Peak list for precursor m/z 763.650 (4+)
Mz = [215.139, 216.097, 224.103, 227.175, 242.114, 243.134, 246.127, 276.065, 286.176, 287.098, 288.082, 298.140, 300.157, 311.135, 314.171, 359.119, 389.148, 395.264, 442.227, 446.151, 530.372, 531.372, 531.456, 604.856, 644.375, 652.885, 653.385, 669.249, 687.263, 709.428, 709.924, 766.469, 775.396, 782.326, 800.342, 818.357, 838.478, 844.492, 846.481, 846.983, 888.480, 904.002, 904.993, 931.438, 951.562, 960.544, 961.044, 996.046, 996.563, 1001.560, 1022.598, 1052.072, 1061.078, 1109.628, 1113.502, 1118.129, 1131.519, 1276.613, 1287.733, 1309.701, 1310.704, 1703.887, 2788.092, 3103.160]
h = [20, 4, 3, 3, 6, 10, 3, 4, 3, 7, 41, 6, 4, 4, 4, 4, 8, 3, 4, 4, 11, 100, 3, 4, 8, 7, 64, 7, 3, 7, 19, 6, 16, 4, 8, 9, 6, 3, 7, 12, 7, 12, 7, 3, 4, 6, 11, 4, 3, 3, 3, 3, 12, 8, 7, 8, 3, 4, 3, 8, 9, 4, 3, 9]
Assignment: DVILTSGC(+57.02)SQAIDLC(+57.02)LAVLANPGQNILVP
Probability: 0.60
Alternative assignments: none
Explained peaks:
y2 215.14

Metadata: The sample was obtained from Homo sapiens. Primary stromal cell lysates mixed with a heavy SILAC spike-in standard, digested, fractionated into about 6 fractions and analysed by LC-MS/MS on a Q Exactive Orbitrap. Conditions of this sample: material: ectopic endometriotic stromal cells; method: SILAC spike-in standard, Q Exactive LC-MS/MS. Peptides were fragmented with HCD.